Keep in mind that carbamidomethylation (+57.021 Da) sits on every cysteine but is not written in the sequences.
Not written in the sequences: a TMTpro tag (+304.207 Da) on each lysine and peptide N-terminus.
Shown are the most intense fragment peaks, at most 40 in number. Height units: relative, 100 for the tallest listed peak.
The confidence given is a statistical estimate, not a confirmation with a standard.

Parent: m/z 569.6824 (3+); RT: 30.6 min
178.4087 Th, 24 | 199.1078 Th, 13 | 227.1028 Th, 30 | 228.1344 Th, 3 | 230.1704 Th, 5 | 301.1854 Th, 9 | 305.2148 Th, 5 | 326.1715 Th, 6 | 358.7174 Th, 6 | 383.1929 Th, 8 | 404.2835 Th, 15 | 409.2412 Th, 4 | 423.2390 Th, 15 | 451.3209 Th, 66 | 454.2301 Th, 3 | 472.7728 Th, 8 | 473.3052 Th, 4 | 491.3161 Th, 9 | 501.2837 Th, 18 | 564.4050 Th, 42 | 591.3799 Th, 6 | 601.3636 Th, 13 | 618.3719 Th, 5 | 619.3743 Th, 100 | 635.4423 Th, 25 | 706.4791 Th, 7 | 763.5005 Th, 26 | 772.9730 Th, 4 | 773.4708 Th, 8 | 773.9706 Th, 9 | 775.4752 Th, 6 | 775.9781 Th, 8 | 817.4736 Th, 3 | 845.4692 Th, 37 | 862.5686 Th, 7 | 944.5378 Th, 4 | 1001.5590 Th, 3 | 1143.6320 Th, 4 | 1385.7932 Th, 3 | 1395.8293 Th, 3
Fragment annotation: 619.3743 = b3; 451.3209 = y1; 564.4050 = y2; 845.4692 = b5; 227.1028 = internal-PE; 763.5005 = y5; 635.4423 = y3; 404.2835 = b1; 601.3636 = b3-H2O; 199.1078 = internal-PE-CO; 491.3161 = b2; 383.1929 = internal-PEVG; 706.4791 = y4; 862.5686 = y6; 326.1715 = internal-PEV; 591.3799 = a3; 305.2148 = intact tag; 473.3052 = b2-H2O; 944.5378 = b6; 1143.6320 = b9; 1001.5590 = b7; 817.4736 = a5; 228.1344 = internal-VGA; 454.2301 = internal-QPEV
Proposed peptides:
  VSQPEVGAAIK, 99%
Mods: only the fixed ones
Chemical formula: C64[13C]14H133N15[15N]4O22
Calculated monoisotopic mass: 1706.0224 Da
Share of listed intensity explained: 76%
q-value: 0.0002
Protein match: Telomeric repeat-binding factor 2-interacting protein 1 (TERF2IP, Q9NYB0)
Residues: 306-316
Taxon: Homo sapiens
Residues the ladder does not order: P4-E5

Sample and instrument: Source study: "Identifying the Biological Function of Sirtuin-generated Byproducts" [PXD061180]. The origin of the sample is Homo sapiens. Experimental condition: strain: HCT116; material: cell lysate; extract: soluble fraction after 48-58 °C heat gradient; multiplexed treatments: water control, O-acetyl-ADP-ribose, ADP-ribose, nicotinamide, NAD, AMP (1 mM each). Proteolysis was carried out with trypsin. Which instrument and fragmentation? Orbitrap Fusion Lumos and HCD.